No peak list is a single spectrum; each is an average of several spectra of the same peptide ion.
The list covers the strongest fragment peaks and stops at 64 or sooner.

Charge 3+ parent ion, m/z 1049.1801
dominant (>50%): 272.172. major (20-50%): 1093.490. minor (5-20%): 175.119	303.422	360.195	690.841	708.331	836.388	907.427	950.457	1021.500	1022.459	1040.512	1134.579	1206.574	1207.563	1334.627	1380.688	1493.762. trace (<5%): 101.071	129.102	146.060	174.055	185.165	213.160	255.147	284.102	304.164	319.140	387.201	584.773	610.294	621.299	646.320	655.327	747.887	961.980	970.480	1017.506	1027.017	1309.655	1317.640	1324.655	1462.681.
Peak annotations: {"175.119": "y1", "272.172": "y2", "387.201": "y3", "621.299": "y5", "708.331": "y6", "836.388": "y7", "907.427": "y8", "1022.459": "y9", "1093.490": "y10", "1206.574": "y11", "1334.627": "y12", "1462.681": "y13", "213.160": "b2", "360.195": "b3", "1309.655": "b12", "655.327": "b12^2+", "1380.688": "b13", "690.841": "b13^2+", "1493.762": "b14", "970.480": "b17^2+", "1027.017": "b18^2+", "255.147": "y2-17", "646.320": "b12-18^2+", "961.980": "b17-17^2+", "185.165": "a2", "304.164": "internal-LW[Trp->Kynurenin]", "319.140": "internal-W[Trp->Kynurenin]Q", "101.071": "Q immonium", "1207.563": "y11 13C"}
Match: IVM[Oxidation]PPKPDENTAALW[Trp->Kynurenin]QQLADAQSSFDPR
Estimated confidence: firm, 99%
Formula: C137H213N37O46S | Share of listed intensity explained: 81% | Bond coverage: 17 of 27 | Organism: Escherichia coli

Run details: Sample species: Escherichia coli. MS2 fragmentation method: HCD.